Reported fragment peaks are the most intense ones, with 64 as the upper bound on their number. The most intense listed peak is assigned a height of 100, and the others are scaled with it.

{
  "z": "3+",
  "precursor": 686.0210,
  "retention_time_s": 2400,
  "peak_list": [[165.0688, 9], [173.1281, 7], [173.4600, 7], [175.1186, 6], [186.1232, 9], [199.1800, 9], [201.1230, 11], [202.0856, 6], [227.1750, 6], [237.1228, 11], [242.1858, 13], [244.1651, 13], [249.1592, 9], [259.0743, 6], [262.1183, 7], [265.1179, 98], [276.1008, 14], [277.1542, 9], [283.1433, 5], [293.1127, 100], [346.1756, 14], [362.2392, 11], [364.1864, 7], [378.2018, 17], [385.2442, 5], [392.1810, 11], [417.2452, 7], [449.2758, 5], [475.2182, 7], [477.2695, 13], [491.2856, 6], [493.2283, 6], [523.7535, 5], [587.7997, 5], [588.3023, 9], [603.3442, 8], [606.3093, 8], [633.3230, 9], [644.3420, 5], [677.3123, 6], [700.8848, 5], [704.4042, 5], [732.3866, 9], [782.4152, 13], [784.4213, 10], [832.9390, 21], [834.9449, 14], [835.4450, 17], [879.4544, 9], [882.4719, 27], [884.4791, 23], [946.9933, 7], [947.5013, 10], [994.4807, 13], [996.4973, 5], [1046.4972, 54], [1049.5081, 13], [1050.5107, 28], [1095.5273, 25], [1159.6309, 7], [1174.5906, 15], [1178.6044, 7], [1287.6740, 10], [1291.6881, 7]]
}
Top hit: YEVTYIIKPDIDEDSKK (secure)
PTMs: none | Formula: C93H146N20O32 | Theoretical neutral mass: 2055.0412 Da | Mass error: -0.0 ppm | Cleavages seen: 11 of 16 | Neutral mass: 2055.041 Da | Order not shown by the fragments: P9-D12, S15-K17
Annotated peaks:
m/z 362.2392: y3 +SKK
m/z 477.2695: y4 +D
m/z 606.3093: y5 +E
m/z 1046.4972: y9
m/z 523.7535: y9++
m/z 1174.5906: y10 +K
m/z 587.7997: y10++
m/z 1287.6740: y11 +I
m/z 644.3420: y11++
m/z 700.8848: y12++ +I
m/z 782.4152: y13++ +Y
m/z 832.9390: y14++ +T
m/z 946.9933: y16++ +EV
m/z 293.1127: b2 +YE
m/z 392.1810: b3 +V
m/z 493.2283: b4 +T
m/z 588.3023: y5-H2O
m/z 265.1179: a2
m/z 364.1864: a3
m/z 173.1281: internal VT-CO
m/z 199.1800: internal II-CO
m/z 201.1230: internal VT
m/z 227.1750: internal II
m/z 242.1858: internal IK
m/z 249.1592: internal YI-CO
m/z 277.1542: internal YI
m/z 378.2018: internal TYI
m/z 491.2856: internal TYII
m/z 947.5013: y16++ isotope

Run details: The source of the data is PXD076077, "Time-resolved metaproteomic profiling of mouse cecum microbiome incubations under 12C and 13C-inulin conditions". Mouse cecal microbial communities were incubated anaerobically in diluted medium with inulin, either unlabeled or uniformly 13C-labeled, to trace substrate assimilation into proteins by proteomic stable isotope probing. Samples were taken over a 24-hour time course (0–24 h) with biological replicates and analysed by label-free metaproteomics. Proteolysis: trypsin. Data were collected with HCD fragmentation on Orbitrap Fusion.